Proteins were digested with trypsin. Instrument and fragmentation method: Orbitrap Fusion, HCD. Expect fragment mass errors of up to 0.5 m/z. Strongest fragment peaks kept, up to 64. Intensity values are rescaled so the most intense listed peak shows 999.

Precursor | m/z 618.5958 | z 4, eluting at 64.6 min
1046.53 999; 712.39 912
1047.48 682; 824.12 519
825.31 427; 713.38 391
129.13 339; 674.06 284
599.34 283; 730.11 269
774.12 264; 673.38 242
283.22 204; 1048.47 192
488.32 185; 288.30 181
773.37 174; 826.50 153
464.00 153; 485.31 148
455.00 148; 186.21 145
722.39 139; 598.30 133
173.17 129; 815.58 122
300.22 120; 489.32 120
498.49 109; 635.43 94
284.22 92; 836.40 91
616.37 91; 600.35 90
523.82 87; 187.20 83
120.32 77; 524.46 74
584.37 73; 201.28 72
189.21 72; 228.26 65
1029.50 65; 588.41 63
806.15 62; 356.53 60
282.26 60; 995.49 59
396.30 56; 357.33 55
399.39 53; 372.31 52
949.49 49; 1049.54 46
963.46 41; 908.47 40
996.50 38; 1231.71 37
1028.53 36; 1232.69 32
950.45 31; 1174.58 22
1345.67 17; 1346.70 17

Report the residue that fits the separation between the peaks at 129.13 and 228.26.
The difference is 99.13, which corresponds to valine (V), residue mass 99.07.

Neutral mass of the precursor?
A neutral mass of 2470.354 Da follows from (m/z − 1.00728) × 4.

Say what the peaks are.
y2 +LR (288.30), y4 +AE (488.32), y5 +F (635.43), y6 +S (722.39), y7 +N (836.40), y8 +L (949.49), y9 +P (1046.53), y9²⁺ (523.82), y10 +K (1174.58), y11 +G (1231.71), y11²⁺ (616.37), y12 +N (1345.67), y12²⁺ (673.38), y13²⁺ +L (730.11), y14²⁺ +S (773.37), y15²⁺ +T (824.12), b2 +AG (129.13), b3 +V (228.26), b7 (599.34), b7²⁺ (300.22), b8 +I (712.39), b10²⁺ +IT (464.00), y9-NH3 (1029.50), b10-H2O (908.47), b11-H2O (995.49), b7 iso1 (600.35), y8 iso1 (950.45), y9 iso1 (1047.48), y11 iso1 (1232.69), y12 iso1 (1346.70)

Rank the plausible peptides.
{"AGVKAGDIITSLNGKPLNSFAELR": "99%"}

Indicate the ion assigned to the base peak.
m/z 1046.53 corresponds to y9, i.e. the last 9 residues (PLNSFAELR), charge 1+.

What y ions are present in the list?
y2, y4, y5, y6, y7, y8, y9, y10, y11, y12, y13, y14 and y15.